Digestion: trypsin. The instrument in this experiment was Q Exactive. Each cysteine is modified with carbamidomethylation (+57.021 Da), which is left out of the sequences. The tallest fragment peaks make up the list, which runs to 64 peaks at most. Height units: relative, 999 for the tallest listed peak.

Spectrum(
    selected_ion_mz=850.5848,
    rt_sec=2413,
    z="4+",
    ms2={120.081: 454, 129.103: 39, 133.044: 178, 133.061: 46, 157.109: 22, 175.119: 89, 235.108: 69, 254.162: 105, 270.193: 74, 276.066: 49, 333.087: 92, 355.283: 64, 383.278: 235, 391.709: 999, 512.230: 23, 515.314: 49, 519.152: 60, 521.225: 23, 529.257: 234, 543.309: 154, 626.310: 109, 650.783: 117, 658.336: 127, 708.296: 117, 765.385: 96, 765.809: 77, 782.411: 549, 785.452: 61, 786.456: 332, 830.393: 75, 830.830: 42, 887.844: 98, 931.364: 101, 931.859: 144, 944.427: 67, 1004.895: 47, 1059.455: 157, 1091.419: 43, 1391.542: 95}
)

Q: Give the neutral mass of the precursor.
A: Evaluating 4 × (m/z − 1.00728) gives 3398.310 Da.

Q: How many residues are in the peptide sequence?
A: 28 residues.

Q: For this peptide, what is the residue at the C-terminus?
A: R, that is, arginine.

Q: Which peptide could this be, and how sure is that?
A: RLLCN(+0.98)GDNDCGDFSDEDDCENDPRPPCR (confidence 98%)

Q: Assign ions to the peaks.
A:
Imm-F 120.08
Imm-C(cam) 133.04
y1-H2O 157.11
y1 175.12
internal FS 235.11
internal PR 254.16
b2 270.19
internal CN(+0.98) 276.07
internal CN(+0.98)G 333.09
a3 355.28
b3 383.28
y6^2 391.71
y4-NH3 512.23
a4 515.31
internal DCEN 519.15
b9-H2O^2 521.23
y4 529.26
b4 543.31
y10^2 650.78
b5 658.34
y11^2 708.30
y6-NH3 765.39
y12^2 765.81
y6 782.41
b7 830.39
y14^2 887.84
y15^2 931.36
y15^2+i 931.86
b8 944.43
y16^2 1004.90
b9 1059.46
b12 1391.54